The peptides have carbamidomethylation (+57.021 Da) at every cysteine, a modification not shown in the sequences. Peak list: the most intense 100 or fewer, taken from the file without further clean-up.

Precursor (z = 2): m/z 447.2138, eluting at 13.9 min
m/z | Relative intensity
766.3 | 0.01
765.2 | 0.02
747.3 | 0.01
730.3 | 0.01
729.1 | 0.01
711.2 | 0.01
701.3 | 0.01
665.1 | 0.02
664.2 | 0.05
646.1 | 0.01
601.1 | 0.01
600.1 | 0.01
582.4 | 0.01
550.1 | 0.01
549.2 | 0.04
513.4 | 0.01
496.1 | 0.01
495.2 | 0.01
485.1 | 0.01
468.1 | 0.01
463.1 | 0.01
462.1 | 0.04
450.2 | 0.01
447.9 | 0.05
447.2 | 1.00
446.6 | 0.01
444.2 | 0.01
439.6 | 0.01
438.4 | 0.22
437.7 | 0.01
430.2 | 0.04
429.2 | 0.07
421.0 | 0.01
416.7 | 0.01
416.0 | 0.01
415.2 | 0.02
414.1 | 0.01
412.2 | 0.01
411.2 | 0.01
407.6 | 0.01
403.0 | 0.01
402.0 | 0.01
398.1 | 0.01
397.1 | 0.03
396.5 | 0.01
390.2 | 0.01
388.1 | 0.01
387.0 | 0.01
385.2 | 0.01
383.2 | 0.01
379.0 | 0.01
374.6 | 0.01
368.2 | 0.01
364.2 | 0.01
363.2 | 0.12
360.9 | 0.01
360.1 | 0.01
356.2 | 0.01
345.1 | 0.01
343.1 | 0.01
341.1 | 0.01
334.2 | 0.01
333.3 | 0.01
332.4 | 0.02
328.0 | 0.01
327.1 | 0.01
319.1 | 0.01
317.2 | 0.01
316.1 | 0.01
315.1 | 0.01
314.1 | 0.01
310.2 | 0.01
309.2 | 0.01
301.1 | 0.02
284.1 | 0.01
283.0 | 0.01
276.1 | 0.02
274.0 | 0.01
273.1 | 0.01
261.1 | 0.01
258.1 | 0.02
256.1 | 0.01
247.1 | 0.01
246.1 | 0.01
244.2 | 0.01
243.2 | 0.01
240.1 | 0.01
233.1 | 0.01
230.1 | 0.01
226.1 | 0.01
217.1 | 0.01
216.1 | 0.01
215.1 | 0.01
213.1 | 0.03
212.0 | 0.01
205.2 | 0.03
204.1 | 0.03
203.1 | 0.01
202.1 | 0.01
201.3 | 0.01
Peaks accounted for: b(2)-H2O+ = 212.0, b(2)-NH3+ = 213.1, b(2)+ = 230.1, y(2)-H2O+ = 258.1, y(2)+ = 276.1, b(3)-H2O+ = 327.1, b(3)-NH3+ = 328.0, y(3)+ = 363.2, y(3)+ isotope = 364.2, precursor-H2O++ = 438.4, y(4)-H2O+ = 444.2, y(4)+ = 462.1, y(4)+ isotope = 463.1, y(5)+ = 549.2, y(5)+ isotope = 550.1, b(6)-H2O+ = 600.1, y(6)+ = 664.2, y(6)+ isotope = 665.1
What it could be:
  QTDSVSEK	99%
Modified residues: none | Elemental formula: C35H60N10O17 | Calculated monoisotopic mass: 892.4138 Da | Backbone bonds with an ion: 5 of 7 | Order not fixed by the main ion series: Q1-T2, E7-K8

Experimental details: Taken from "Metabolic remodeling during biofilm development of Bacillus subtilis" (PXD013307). Organism of origin: Bacillus subtilis subsp. subtilis NCIB 3610 = ATCC 6051 = DSM 10. Recorded for this sample: strain: NCIB 3610; material: pellicle biofilm cells; time: 32 h. The proteins had been digested by trypsin. Fragmentation used: HCD. Low-resolution MS/MS; allow 0.5 m/z on fragment masses.